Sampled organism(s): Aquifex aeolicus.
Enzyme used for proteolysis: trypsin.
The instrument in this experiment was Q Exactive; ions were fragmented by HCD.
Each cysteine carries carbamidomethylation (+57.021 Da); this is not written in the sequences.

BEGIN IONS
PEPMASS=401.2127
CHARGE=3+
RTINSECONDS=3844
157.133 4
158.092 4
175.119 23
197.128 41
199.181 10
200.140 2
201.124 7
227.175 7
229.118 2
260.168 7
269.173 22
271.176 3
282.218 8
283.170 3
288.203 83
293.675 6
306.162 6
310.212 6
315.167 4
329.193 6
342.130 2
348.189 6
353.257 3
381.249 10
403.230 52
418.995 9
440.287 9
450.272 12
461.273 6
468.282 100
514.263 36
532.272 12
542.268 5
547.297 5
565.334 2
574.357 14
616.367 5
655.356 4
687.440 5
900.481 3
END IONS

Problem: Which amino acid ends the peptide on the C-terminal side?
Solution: That is arginine (R).

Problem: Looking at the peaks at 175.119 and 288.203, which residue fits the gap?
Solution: Here the gap is 113.084, a match for leucine or isoleucine (L/I) with its residue mass of 113.084.

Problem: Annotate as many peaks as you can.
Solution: y1-NH3 158.092 | y1 175.119 | internal DL-CO 201.124 | internal DL 229.118 | y2-NH3 271.176 | y2 288.203 | a4 353.257 | b4 381.249 | y3 403.230 | a5 440.287 | b5-H2O 450.272 | b5 468.282

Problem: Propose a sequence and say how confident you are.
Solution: VIAPSEMADLR (0.95)
Likely interfering peptide: ILILSGGK (2+, m/z 400.77): b2 227.175 | y4 348.189 | y5 461.273 | y6 574.357 | y7 687.440